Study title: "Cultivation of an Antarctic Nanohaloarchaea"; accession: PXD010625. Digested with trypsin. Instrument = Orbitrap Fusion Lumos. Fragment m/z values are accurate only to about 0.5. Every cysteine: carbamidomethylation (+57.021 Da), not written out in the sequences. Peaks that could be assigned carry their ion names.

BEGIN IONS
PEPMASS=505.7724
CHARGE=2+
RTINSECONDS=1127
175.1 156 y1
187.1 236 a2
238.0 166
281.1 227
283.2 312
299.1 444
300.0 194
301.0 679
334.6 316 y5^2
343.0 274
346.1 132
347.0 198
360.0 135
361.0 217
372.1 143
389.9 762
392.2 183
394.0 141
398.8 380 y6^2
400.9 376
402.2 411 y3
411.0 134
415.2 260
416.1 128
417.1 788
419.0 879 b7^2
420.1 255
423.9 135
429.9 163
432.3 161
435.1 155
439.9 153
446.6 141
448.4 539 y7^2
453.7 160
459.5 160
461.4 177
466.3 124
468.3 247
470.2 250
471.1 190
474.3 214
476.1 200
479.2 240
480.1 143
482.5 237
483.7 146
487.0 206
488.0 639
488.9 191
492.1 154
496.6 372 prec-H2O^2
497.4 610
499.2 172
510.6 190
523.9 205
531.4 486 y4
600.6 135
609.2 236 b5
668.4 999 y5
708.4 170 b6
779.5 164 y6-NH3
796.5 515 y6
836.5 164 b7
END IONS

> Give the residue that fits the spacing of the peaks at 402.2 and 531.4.
They sit 129.2 apart, and that matches glutamate (E) (residue mass 129.0).

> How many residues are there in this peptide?
It has 8 residues.

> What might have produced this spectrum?
DVQHEVKR, probability 0.99